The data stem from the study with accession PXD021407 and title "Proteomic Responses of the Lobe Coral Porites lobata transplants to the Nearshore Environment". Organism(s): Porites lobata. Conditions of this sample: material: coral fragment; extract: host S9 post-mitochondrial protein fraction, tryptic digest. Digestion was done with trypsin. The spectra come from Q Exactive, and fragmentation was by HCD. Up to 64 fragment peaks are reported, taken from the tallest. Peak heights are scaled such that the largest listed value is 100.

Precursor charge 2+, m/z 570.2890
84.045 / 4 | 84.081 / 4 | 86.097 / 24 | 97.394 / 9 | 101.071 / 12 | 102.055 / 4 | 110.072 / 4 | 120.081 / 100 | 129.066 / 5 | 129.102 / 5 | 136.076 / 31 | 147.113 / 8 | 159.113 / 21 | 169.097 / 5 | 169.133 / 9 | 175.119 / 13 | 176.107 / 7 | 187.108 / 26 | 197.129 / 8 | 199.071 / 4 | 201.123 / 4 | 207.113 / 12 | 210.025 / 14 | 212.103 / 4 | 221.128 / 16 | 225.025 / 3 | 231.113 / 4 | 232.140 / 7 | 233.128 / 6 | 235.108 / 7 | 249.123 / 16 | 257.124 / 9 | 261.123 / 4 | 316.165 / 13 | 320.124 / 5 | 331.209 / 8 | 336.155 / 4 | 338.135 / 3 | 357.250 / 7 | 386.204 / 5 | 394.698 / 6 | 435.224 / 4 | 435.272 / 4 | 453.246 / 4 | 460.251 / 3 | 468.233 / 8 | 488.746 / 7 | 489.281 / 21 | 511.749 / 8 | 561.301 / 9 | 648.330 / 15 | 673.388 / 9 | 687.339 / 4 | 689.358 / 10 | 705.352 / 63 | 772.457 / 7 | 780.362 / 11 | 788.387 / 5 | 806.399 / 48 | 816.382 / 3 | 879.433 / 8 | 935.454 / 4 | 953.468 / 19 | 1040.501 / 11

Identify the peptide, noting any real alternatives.
#1 VSFTGSTEVGR (confidence 99%)

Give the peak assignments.
84.045 immonium E-H2O, 102.055 immonium E, 120.081 immonium F, 159.113 a2+, 169.097 b2-H2O+, 175.119 y1+, 187.108 b2+, 207.113 internal SF-CO, 221.128 internal FT-CO, 231.113 internal FT-H2O, 232.140 y2+, 235.108 internal SF, 249.123 internal FT, 316.165 b3-H2O+, 331.209 y3+, 336.155 internal SFT, 394.698 y8-H2O++, 435.224 b4+, 460.251 y4+, 468.233 y9-H2O++, 511.749 y10-H2O++, 561.301 y5+, 648.330 y6+, 687.339 y7-H2O+, 705.352 y7+, 788.387 y8-H2O+, 806.399 y8+, 935.454 y9-H2O+, 953.468 y9+, 1040.501 y10+

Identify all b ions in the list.
b2 and b4.

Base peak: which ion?
m/z 120.081, ion immonium F, the immonium ion of phenylalanine.

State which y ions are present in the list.
y1, y2, y3, y4, y5, y6, y7, y8, y9 and y10.

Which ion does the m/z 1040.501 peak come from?
That peak, m/z 1040.501, is y10+: the last 10 residues (SFTGSTEVGR), charge 1+.